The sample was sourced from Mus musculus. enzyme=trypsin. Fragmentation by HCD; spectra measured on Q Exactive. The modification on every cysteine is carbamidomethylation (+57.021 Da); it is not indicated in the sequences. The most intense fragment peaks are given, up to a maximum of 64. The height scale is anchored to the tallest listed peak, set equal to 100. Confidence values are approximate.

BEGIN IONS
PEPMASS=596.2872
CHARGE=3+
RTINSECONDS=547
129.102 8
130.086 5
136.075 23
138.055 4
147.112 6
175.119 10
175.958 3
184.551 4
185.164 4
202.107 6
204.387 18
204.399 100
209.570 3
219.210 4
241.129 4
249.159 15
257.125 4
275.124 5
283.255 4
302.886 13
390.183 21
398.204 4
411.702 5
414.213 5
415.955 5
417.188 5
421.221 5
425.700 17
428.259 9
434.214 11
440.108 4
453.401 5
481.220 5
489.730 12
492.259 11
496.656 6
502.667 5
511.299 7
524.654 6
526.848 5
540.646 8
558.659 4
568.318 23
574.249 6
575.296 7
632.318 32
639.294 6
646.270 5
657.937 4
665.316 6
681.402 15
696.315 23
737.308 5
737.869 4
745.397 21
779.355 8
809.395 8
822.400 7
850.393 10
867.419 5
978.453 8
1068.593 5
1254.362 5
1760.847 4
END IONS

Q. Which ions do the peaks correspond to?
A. 136.075 (imm(Y)); 175.119 (y_1); 249.159 (a_2); 390.183 (b_6(2+)); 414.213 (b_3); 417.188 (b_7-NH3(2+)); 421.221 (y_3); 425.700 (b_7(2+)); 428.259 (y_4-CH4SO); 481.220 (b_8-NH3(2+)); 489.730 (b_8(2+)); 492.259 (y_4); 575.296 (y_5-CH4SO); 632.318 (y_6-CH4SO); 639.294 (y_5); 665.316 (b_5); 696.315 (y_6); 745.397 (y_7-CH4SO); 779.355 (b_6); 809.395 (y_7); 822.400 (a_7); 850.393 (b_7); 978.453 (b_8)

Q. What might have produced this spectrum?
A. LYHHNNAQLGM(+15.99)AVM(+15.99)R
Conf.: high, 99%

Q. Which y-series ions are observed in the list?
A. y1, y3, y4, y5, y6 and y7.

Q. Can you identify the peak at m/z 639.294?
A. At m/z 639.294 the ion is y_5, which denotes the last 5 residues (MAVMR), charge 1+.

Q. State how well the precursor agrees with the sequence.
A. By calculation the m/z is 596.2874, which means an error of -0.3 ppm.